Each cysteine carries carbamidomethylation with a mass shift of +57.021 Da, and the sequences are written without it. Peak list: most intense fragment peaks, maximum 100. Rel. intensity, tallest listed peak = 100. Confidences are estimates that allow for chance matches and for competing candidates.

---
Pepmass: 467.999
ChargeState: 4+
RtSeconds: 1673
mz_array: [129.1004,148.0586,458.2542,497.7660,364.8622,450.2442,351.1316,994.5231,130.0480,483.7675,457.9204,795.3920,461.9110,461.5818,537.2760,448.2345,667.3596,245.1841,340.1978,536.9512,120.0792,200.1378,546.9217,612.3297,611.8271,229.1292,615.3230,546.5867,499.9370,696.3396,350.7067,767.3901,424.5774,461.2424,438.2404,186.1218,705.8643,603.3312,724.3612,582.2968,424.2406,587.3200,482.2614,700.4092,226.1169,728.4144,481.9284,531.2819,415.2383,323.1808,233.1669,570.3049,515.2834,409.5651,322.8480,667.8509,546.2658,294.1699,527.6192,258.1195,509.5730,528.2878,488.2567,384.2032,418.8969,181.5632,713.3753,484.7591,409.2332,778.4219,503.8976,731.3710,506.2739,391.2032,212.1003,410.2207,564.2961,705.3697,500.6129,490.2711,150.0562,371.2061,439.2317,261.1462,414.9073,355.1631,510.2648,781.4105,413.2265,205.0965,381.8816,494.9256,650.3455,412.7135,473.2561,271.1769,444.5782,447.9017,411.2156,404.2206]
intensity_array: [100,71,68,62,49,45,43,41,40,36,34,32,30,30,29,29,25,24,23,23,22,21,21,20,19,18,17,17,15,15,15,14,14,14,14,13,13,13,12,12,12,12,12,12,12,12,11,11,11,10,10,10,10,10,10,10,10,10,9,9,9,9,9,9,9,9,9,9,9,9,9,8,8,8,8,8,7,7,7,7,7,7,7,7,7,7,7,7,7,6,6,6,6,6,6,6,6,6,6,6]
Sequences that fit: {"AKAGKGMHGGVPGGKQFIE": "99%"}
Mods: none
Calculated mass: 1867.9727 Da
Intensity explained: 27%
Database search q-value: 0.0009
Protein match: Extracellular glycoprotein lacritin (LACRT, Q9GZZ8)
Organism: Homo sapiens
Precursor neutral mass: 1867.967 Da
Residues the ladder does not order: A1-K2, G4-H8, G13-K15, Q16-F17
Explained peaks:
120.0792 → imm(F)
130.0480 → y1-H2O
148.0586 → y1
200.1378 → b2
212.1003 → int. PGG
261.1462 → y2
271.1769 → b3
340.1978 → int. PGGK
371.2061 → int. GGKQ
391.2032 → b8^2
411.2156 → b9-NH3^2
438.2404 → y8^2
439.2317 → b10-H2O^2
448.2345 → b10^2
497.7660 → b11^2
536.9512 → b17^3
615.3230 → int. PGGKQF
667.3596 → b15^2
778.4219 → y7
781.4105 → b8
994.5231 → b11

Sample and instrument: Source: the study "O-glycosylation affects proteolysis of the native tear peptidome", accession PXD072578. The sample was prepared from Homo sapiens. Recorded for this sample: material: tear fluid; extract: endogenous peptides (10 kDa filtrate). Sample preparation did not include digestion with a protease. The instrument was Orbitrap Eclipse, and the fragmentation method was HCD.